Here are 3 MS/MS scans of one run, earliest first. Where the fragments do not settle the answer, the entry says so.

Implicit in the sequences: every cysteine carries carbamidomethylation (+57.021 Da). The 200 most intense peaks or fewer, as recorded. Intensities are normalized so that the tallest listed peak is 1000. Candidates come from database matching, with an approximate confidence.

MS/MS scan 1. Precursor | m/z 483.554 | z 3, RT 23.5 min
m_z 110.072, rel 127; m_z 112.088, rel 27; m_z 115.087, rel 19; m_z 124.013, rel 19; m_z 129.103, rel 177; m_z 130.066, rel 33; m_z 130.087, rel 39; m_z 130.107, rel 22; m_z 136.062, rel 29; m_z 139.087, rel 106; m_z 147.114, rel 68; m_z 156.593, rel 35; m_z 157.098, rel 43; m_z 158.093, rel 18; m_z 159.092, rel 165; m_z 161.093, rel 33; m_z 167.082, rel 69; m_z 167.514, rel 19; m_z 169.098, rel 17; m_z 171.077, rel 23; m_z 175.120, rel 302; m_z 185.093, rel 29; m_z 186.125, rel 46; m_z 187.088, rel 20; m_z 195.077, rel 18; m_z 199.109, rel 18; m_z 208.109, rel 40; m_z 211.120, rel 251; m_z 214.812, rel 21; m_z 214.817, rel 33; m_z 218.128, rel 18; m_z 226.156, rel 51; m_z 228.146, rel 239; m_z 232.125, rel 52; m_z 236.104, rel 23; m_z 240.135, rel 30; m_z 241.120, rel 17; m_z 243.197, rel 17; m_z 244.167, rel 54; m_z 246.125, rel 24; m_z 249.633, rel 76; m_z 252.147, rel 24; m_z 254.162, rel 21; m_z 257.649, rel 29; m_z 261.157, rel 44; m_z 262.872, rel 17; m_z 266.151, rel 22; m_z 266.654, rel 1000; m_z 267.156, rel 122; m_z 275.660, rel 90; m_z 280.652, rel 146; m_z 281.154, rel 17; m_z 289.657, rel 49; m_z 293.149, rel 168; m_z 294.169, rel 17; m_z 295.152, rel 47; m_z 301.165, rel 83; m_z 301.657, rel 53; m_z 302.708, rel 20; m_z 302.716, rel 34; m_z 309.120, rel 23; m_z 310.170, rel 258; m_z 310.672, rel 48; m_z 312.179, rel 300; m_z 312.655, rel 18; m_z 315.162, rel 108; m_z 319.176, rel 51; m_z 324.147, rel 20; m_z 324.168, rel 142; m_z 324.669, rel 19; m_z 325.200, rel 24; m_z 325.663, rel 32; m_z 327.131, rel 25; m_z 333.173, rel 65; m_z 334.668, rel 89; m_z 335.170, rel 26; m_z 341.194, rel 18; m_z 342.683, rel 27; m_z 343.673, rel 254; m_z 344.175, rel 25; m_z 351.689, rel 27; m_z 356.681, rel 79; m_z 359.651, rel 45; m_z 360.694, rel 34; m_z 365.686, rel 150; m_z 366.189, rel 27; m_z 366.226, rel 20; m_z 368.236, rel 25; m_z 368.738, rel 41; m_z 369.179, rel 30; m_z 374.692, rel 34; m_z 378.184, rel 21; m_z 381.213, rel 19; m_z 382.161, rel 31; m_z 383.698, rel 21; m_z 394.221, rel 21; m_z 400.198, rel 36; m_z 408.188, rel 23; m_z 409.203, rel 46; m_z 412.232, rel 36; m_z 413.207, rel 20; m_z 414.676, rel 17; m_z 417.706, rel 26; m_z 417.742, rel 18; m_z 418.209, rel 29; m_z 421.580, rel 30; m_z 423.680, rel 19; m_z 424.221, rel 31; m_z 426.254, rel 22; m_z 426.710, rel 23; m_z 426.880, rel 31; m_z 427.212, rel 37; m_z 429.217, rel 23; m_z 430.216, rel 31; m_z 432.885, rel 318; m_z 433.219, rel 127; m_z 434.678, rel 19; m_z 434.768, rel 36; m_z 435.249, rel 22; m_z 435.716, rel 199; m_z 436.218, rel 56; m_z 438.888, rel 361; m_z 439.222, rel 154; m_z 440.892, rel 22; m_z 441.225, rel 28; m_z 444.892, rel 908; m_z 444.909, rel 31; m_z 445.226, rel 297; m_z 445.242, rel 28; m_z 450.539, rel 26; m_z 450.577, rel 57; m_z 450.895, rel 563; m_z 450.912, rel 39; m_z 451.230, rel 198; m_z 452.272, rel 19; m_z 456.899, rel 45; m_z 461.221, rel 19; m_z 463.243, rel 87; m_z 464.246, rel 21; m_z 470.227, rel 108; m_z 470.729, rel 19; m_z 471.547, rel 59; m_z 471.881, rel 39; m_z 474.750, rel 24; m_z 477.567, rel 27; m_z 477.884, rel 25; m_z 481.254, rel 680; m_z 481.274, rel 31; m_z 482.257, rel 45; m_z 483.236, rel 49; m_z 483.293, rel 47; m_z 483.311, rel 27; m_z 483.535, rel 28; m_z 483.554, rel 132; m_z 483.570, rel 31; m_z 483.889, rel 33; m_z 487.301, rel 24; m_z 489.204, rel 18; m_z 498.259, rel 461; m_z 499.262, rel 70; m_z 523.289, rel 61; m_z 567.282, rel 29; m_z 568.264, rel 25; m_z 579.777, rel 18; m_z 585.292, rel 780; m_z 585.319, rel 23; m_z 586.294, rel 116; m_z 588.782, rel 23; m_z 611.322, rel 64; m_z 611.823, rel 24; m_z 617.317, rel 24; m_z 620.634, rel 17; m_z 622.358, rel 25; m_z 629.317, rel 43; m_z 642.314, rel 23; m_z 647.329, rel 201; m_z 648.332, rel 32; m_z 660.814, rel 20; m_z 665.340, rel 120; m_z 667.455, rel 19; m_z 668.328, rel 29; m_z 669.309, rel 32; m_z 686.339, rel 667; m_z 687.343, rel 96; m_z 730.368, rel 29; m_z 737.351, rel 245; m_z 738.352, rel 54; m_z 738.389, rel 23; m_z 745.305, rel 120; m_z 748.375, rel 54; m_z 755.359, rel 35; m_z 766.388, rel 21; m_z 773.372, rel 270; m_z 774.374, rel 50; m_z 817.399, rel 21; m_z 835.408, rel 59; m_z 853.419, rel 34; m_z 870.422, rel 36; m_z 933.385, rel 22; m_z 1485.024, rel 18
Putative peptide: ARPSS[+79.9663]PSTSWHR (0.99)
Mods: phosphorylation on S5; Bond coverage: 10 of 11; Residues the ladder does not order: A1-R2
Marked peaks: 175.120 (y1), 312.179 (y2), 156.593 (y2++), 498.259 (y3), 249.633 (y3++), 585.292 (y4), 293.149 (y4++), 686.339 (y5), 343.673 (y5++), 773.372 (y6), 870.422 (y7), 435.716 (y7++), 228.146 (b2), 325.200 (b3), 412.232 (b4), 382.161 (b7++), 158.093 (y1-NH3), 294.169 (y2-H2O), 295.152 (y2-NH3), 241.120 (y3-NH3++), 567.282 (y4-H2O), 568.264 (y4-NH3), 668.328 (y5-H2O), 669.309 (y5-NH3), 334.668 (y5-H2O++), 755.359 (y6-H2O), 378.184 (y6-H2O++), 426.710 (y7-H2O++), 470.227 (y8-H3PO4++), 211.120 (b2-NH3), 394.221 (b4-H2O), 481.254 (b5-H3PO4), 289.657 (b6-H3PO4++), 665.340 (b7-H3PO4), 745.305 (b7-H2O), 333.173 (b7-H3PO4++), 766.388 (b8-H3PO4), 383.698 (b8-H3PO4++), 423.680 (b8-H2O++), 853.419 (b9-H3PO4), 933.385 (b9-H2O), 427.212 (b9-H3PO4++), 588.782 (b11-H3PO4++), 450.895 (p-H3PO4+++), 477.884 (p-NH3+++), 483.554 (p+++), 157.098 (internal PS-CO), 167.082 (internal PS-H2O), 185.093 (internal PS), 254.162 (internal RP), 324.147 (internal WH), 341.194 (internal RPS), 110.072 (imm H), 112.088 (imm R-NH3), 159.092 (imm W), 335.170 (y5-H2O++ 13C), 344.175 (y5++ 13C), 436.218 (y7++ 13C), 451.230 (p-H3PO4+++ 13C), 470.729 (y8-H3PO4++ 13C), 482.257 (b5-H3PO4 13C), 483.889 (p+++ 13C), 499.262 (y3 13C), 586.294 (y4 13C), 687.343 (y5 13C), 774.374 (y6 13C)

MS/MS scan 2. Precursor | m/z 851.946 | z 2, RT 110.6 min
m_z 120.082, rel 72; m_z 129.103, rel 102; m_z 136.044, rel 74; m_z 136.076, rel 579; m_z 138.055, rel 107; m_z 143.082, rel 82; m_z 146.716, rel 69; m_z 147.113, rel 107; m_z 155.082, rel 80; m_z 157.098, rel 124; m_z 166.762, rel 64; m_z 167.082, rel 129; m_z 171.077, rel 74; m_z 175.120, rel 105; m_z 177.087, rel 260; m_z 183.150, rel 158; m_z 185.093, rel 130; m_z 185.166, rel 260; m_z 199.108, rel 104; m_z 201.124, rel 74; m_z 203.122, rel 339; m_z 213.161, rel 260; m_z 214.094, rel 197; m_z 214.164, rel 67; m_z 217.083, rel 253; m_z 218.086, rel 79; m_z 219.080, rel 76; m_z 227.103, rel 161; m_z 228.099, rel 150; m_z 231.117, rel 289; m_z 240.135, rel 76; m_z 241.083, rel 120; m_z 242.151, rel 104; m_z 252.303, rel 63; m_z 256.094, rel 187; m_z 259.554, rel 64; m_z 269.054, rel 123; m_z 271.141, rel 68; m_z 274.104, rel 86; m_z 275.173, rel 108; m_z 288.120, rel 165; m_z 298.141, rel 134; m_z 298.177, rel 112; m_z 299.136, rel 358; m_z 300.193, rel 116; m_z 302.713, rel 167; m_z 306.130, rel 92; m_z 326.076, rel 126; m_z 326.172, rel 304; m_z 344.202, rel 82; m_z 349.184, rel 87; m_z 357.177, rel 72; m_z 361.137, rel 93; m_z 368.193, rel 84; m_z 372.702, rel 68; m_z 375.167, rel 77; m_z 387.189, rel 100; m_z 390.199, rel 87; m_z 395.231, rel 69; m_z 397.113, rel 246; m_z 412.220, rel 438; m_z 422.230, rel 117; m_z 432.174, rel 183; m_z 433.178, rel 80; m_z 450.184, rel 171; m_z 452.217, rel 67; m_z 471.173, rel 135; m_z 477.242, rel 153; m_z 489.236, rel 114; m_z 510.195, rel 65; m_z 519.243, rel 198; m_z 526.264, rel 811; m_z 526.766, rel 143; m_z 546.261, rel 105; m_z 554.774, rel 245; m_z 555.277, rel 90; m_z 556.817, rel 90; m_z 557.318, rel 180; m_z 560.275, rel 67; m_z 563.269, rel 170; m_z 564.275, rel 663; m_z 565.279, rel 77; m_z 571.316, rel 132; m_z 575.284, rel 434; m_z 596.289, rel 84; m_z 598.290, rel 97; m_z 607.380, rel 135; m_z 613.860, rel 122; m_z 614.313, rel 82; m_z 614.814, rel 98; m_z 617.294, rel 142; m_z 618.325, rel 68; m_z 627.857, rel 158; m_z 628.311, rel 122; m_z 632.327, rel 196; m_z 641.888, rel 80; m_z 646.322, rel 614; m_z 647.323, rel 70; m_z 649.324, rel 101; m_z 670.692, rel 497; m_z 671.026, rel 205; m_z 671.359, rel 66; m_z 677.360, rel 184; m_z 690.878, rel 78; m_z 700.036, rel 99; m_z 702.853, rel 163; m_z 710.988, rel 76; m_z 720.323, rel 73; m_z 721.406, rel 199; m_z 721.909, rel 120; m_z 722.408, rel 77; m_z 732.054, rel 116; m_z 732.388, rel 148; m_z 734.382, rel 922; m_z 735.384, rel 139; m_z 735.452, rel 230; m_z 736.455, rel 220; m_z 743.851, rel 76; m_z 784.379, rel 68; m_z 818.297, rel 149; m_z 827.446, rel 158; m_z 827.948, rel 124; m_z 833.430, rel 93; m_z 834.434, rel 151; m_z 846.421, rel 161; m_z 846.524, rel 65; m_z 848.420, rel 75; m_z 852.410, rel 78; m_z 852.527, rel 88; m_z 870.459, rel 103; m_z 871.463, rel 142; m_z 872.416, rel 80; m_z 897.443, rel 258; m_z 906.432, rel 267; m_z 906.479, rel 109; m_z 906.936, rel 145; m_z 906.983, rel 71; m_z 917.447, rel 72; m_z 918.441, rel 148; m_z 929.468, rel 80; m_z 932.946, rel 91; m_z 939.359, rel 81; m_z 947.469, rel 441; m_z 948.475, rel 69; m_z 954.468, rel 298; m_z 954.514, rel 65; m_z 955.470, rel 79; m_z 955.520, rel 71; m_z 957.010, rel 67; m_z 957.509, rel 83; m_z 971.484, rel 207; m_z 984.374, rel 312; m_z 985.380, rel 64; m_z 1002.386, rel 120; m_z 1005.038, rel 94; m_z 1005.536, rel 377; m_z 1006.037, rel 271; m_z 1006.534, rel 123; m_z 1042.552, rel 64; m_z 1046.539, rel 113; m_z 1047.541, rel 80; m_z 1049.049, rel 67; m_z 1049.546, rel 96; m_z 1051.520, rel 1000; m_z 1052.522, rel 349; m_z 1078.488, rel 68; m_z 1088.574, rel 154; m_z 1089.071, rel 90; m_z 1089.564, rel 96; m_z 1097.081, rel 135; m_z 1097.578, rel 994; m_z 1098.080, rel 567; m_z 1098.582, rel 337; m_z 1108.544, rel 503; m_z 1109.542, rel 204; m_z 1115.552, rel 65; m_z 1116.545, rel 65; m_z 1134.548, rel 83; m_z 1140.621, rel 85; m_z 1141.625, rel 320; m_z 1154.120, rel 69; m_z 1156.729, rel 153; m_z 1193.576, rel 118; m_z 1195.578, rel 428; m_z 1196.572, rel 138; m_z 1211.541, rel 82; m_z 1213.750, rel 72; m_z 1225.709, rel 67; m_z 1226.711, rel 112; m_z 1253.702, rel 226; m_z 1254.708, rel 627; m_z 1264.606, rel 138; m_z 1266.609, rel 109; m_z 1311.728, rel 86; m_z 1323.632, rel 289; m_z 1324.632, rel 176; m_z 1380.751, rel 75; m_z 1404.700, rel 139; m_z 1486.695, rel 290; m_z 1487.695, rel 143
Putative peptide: VLSPLRS[+79.9663]PPLIGSESA (0.80)
Marked peaks: 177.087 (y2), 306.130 (y3), 450.184 (y5), 563.269 (y6), 870.459 (y9), 213.161 (b2), 300.193 (b3), 833.430 (b7), 1140.621 (b10), 1253.702 (b11), 288.120 (y3-H2O), 432.174 (y5-H2O), 735.452 (b7-H3PO4), 185.166 (a2), 1225.709 (a11), 214.164 (b2 13C), 433.178 (y5-H2O 13C), 736.455 (b7-H3PO4 13C)

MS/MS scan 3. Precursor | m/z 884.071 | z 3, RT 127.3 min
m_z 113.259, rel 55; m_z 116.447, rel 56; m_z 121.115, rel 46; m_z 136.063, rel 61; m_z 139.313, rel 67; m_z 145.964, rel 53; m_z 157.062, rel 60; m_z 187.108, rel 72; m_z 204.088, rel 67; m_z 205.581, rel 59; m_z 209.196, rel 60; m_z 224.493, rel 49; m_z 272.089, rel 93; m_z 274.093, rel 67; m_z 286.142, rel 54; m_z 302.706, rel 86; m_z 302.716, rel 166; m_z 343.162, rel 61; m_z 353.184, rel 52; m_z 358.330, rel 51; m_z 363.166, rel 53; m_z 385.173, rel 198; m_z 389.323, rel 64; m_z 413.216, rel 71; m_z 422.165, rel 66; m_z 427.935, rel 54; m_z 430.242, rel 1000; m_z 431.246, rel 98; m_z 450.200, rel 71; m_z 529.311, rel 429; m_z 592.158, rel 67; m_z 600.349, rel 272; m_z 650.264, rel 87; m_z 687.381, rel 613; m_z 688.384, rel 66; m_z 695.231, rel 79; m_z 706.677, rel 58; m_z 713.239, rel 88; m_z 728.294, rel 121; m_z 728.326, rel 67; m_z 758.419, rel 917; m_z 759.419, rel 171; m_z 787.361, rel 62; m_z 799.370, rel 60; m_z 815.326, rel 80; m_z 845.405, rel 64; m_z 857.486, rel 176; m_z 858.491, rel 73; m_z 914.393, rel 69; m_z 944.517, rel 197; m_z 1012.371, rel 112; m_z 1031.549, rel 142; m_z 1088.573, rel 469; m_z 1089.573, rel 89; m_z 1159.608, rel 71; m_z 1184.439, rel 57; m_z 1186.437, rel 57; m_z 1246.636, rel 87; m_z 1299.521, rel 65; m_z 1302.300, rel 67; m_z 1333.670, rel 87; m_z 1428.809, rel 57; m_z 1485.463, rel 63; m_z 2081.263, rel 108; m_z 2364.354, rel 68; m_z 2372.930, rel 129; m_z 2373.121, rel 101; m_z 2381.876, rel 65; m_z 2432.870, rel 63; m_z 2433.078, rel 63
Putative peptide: DSS[+79.9663]LTEMSVSSISSAGSSVASAVPSAR (0.45); alternatively DS[+79.9663]SLTEMSVSSISSAGSSVASAVPSAR (0.40); alternatively DSSLT[+79.9663]EMSVSSISSAGSSVASAVPSAR (0.10)
Localization is not certain.
Marked peaks for the first candidate: 430.242 (y4), 529.311 (y5), 600.349 (y6), 687.381 (y7), 758.419 (y8), 857.486 (y9), 944.517 (y10), 1031.549 (y11), 1088.573 (y12), 1159.608 (y13), 1246.636 (y14), 1333.670 (y15), 713.239 (b6), 413.216 (y4-NH3), 272.089 (b3-H3PO4), 385.173 (b4-H3PO4), 695.231 (b6-H2O), 1012.371 (b9-H2O), 1186.437 (b11-H2O), 1299.521 (b12-H2O), 187.108 (internal SV), 431.246 (y4 13C), 688.384 (y7 13C), 759.419 (y8 13C), 858.491 (y9 13C), 1089.573 (y12 13C)

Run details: The material is from Homo sapiens. Cryostat sections lysed in SDS/DTT, alkylated, ethanol precipitated; lysines chemically acetylated with NAS-d3 for global/acetylome, or Fe(III)-IMAC phosphopeptide enrichment; tryptic digestion; nanoLC C18 on Q Exactive HF-X, top20 or top15 DDA. The sample: material: brain tissue, perirhinal cortex; clinical group: Alzheimer's disease (Braak stage III-IV); extract: Fe(III)-IMAC phosphopeptide enrichment. The peptides come from proteins digested with trypsin. For these spectra the fragmentation method was HCD.